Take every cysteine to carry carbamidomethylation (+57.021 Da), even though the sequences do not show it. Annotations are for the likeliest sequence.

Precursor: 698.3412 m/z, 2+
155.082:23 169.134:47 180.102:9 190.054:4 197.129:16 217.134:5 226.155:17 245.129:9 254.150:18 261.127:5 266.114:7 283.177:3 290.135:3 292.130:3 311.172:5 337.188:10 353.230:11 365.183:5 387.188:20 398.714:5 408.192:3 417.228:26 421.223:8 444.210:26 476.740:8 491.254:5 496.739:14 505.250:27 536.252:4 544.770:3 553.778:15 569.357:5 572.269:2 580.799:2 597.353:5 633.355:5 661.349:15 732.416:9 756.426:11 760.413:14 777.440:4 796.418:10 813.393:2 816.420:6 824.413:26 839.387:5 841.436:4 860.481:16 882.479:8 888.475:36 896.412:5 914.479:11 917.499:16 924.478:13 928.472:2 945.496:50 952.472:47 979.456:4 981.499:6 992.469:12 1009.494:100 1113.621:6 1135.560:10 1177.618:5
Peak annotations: {"155.082": "internal-GP", "197.129": "b2-CH4SO", "217.134": "internal-PF-CO", "245.129": "internal-PF", "254.150": "internal-GPV", "261.127": "b2", "290.135": "y3", "292.130": "internal-YQ", "311.172": "internal-GPVG", "353.230": "b3-CH4SO", "387.188": "y4", "408.192": "internal-PFY", "417.228": "b3", "444.210": "y5", "476.740": "b7²⁺", "496.739": "b8-NH3²⁺", "505.250": "b8²⁺", "536.252": "internal-PFYQ", "544.770": "b9-H2O²⁺", "553.778": "b9²⁺", "572.269": "y6", "597.353": "b5-CH4SO", "633.355": "a5", "661.349": "b5", "760.413": "b6-CH4SO", "796.418": "a6", "824.413": "b6", "888.475": "b7-CH4SO", "924.478": "a7", "945.496": "b8-CH4SO", "952.472": "b7", "979.456": "y9", "981.499": "a8", "992.469": "b8-NH3", "1009.494": "b8", "1135.560": "y10"}
Ranking:
  IM(ox)RPFYQGPVGD (prob. 99%)
Calculated mass: 1394.6653 Da; Mass error: +1.8 ppm; Share of listed intensity explained: 72%; Backbone bonds with an ion: 7 of 11; From protein: Matrix metalloproteinase-25 (Mmp25, Q3U435); Residues: 304-315; Neutral mass: 1394.668 Da; Residues whose order the peaks leave open: I1-M2, P4-F5, V10-D12

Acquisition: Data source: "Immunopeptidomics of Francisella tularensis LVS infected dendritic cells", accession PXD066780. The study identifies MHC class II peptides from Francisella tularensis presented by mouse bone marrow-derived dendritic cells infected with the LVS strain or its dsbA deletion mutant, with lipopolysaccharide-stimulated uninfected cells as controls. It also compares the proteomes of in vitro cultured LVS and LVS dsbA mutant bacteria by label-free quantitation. Data were acquired on peptides that had not been treated with a protease. Data were collected on Q Exactive.